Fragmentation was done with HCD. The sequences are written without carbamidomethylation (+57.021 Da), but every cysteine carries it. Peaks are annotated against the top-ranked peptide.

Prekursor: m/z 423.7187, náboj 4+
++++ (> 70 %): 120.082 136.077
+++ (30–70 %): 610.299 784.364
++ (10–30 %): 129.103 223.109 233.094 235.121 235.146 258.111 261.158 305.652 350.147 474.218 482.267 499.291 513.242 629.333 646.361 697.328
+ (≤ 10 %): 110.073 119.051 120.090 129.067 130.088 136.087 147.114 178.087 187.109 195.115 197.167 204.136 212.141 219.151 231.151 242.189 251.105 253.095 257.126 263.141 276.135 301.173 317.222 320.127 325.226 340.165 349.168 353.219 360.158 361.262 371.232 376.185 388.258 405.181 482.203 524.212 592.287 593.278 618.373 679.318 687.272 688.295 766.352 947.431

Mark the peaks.
y1 = 147.114 | y2 = 261.158 | y3 = 376.185 | y4 = 513.242 | y4(2+) = 257.126 | y5 = 610.299 | y5(2+) = 305.652 | y6 = 697.328 | y6(2+) = 349.168 | y7 = 784.364 | y8 = 947.431 | y8(2+) = 474.218 | b2 = 242.189 | b3 = 371.232 | b4 = 499.291 | b5 = 646.361 | y1-18 = 129.103 | y1-17 = 130.088 | y5-18 = 592.287 | y5-17 = 593.278 | y6-18 = 679.318 | y6-18(2+) = 340.165 | y7-18 = 766.352 | b3-18 = 353.219 | b4-17 = 482.267 | b5-17 = 629.333 | internal YS-28 = 223.109 | internal YS-18 = 233.094 | internal PH = 235.121 | internal VY-28 = 235.146 | internal YS = 251.105 | internal HD = 253.095 | internal EQ = 258.111 | internal VY = 263.141 | internal QF = 276.135 | internal PHD = 350.147 | internal EQF = 405.181 | immonium H = 110.073 | immonium F = 120.082 | immonium Y = 136.077

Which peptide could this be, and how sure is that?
{"KIEQFVYSSPHDNK": 0.99}

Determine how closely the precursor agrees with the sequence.
The error is +8.4 ppm, given a calculated m/z of 423.7151.

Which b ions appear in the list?
b2, b3, b4 and b5.

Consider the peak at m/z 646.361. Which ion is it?
That's b5 at m/z 646.361, in other words the first 5 residues (KIEQF), charge 1+.

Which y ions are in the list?
y1, y2, y3, y4, y5, y6, y7 and y8.